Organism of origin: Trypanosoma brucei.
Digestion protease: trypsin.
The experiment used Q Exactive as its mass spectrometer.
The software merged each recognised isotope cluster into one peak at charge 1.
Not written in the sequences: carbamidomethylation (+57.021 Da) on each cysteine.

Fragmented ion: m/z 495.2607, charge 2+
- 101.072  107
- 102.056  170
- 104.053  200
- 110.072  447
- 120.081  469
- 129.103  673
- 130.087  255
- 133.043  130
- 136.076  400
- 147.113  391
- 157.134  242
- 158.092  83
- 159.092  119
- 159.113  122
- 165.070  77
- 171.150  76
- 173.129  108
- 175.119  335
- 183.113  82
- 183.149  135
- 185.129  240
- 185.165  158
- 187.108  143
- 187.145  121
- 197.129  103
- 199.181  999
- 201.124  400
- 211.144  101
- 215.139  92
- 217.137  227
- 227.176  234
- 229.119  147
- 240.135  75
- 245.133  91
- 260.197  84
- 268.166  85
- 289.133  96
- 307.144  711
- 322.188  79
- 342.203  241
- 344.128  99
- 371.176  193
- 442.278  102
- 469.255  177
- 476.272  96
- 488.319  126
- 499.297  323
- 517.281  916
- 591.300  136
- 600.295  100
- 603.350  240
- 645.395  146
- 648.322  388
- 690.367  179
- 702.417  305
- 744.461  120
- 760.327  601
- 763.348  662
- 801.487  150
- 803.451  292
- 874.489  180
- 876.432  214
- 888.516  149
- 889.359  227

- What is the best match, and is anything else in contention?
  LLDMPICK (very high, 99%)

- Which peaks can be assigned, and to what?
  [(147.11, "y1"), (307.14, "y2"), (517.28, "y4"), (648.32, "y5"), (763.35, "y6"), (876.43, "y7"), (227.18, "b2"), (342.20, "b3"), (129.10, "y1-H2O"), (130.09, "y1-NH3"), (289.13, "y2-H2O"), (199.18, "a2"), (344.13, "int DMP"), (371.18, "int PIC"), (104.05, "immonium M"), (133.04, "immonium C(cam)")]

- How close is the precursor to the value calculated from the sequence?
  Taking 495.2616 as the calculated m/z, the error equals -1.7 ppm.